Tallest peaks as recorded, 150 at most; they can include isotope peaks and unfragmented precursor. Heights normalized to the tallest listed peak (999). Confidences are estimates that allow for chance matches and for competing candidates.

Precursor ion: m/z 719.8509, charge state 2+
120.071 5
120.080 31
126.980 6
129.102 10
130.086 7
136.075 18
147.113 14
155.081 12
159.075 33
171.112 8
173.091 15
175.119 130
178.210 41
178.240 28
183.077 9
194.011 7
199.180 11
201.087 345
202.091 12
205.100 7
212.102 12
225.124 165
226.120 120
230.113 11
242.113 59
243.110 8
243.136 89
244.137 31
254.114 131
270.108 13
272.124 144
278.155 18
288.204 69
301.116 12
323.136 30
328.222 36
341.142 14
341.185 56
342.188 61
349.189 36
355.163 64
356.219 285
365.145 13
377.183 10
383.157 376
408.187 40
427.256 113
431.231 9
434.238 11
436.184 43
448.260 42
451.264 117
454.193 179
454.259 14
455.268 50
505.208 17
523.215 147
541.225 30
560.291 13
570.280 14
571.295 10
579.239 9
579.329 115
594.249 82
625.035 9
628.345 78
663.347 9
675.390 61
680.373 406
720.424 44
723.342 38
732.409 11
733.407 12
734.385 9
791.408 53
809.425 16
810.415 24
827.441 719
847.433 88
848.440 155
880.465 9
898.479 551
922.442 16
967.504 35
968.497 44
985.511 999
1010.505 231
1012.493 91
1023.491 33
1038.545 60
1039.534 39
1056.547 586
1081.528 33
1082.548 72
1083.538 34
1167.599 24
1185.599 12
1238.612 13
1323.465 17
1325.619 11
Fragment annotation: imm. F = 120.080, imm. Y = 136.075, a_2 = 155.081, internal AS = 159.075, internal AE-CO = 173.091, y_1 = 175.119, b_2 = 183.077, internal AE = 201.087, internal AE iso1 = 202.091, internal TQ-H2O = 212.102, a_3 = 226.120, internal TQ = 230.113, b_3 = 254.114, internal AAE = 272.124, y_2 = 288.204, a_4 = 355.163, b_4-H2O = 365.145, internal FTQ = 377.183, b_4 = 383.157, y_3-NH3 = 434.238, b_5-H2O = 436.184, y_3 = 451.264, b_5 = 454.193, b_6-H2O = 523.215, b_6 = 541.225, y_4 = 579.329, b_7-H2O = 594.249, y_5-NH3 = 663.347, y_5 = 680.373, y_6-H2O = 809.425, y_6-NH3 = 810.415, y_6 = 827.441, y_7-H2O = 880.465, y_7 = 898.479, y_8-H2O = 967.504, y_8 = 985.511, y_9-H2O = 1038.545, y_9 = 1056.547, y_10 = 1185.599, y_11-H2O = 1238.612
Candidate peptides:
1. (-17.03)-QAAEASAFTQYLR | 0.99
Modified residues: cyclisation to pyroglutamate on the N-terminus | Molecular formula: C64H95N17O21 | Precursor mass error: -1.1 ppm | Intensity explained: 69% | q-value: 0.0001 | Precursor neutral mass: 1437.687 Da | Stretches of unproven order: Q1-A2

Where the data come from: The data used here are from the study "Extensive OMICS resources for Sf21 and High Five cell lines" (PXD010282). The study covers Spodoptera frugiperda and Trichoplusia ni. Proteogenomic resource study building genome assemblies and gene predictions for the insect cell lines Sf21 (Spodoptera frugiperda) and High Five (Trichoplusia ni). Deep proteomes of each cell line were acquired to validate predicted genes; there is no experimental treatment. Sample details: strain: High Five; material: cells; extract: tryptic peptides, high pH reversed-phase prefractionated; method: MaxQuant Andromeda peak list, HCD FTMS. enzyme=trypsin. Processing: isotope clusters collapsed and converted to charge 1; other peaks left as measured.